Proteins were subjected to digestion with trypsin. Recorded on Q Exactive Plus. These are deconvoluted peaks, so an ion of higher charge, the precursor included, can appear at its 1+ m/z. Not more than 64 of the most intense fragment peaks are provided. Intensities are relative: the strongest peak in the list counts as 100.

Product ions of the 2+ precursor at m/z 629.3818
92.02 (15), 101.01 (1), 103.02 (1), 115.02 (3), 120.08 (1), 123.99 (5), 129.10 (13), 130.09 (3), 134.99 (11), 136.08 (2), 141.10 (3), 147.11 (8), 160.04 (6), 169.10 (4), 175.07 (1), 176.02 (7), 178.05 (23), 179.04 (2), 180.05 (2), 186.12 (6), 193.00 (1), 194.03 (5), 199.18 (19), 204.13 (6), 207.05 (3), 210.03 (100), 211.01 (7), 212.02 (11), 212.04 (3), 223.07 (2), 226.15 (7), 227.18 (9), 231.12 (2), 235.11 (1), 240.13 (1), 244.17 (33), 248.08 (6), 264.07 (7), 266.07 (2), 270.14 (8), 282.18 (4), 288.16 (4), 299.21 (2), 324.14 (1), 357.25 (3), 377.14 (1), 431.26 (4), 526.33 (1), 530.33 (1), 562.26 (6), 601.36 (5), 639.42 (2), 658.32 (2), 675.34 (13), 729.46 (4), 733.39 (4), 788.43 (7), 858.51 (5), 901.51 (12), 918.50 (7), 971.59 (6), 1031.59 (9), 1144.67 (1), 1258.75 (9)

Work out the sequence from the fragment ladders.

Precursor (2+) at m/z 629.3818: neutral mass 1256.749 Da.

y-ion series, C-terminus onward, starting at 19.018 (water plus a proton):
y1 147.11: +128.09 = K
y2 244.17: +97.06 = P
y3 357.25: +113.08 = L/I
y? 733.39: +376.14 = an open gap
y? 918.50: +185.11 = K(+57.02)
y? 1031.59: +113.09 = L/I
y? 1144.67: +113.08 = L/I
Spacing between the final y ion and MH+: 113.09 = L/I

b ladder, starting at 1.007 for a proton, read from the N-terminus:
b2 227.18: +226.17 = perhaps L/I + L/I
b? 639.42: +412.24 = an open gap
b? 901.51: +262.09 = possibly D + F, or M + M
Last b ion to whole peptide (MH+, less water): 338.24 = an open gap

Joining the ladders at b 639.42 and y 733.39: 114.05 = N

The steps fix LLLK(cam)N<262.09>LPK, where a mass stands for residues that they leave open. I and L are not distinguished.

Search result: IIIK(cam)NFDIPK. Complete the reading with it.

262.09: FD, 262.095 by calculation
The peptide's calculated mass is 1256.749 Da.

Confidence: 90%
Assignments:
y1 147.11
y2 244.17
y3 357.25
y6 733.39
y7 918.50
y8 1031.59
y9 1144.67
b2 227.18
b5 639.42
b7 901.51
y1-H2O 129.10
y1-NH3 130.09
y2-H2O 226.15
a2 199.18
internal NFD 377.14
internal IIK(cam)N 526.33
internal K(cam)NFD 562.26
F immonium 120.08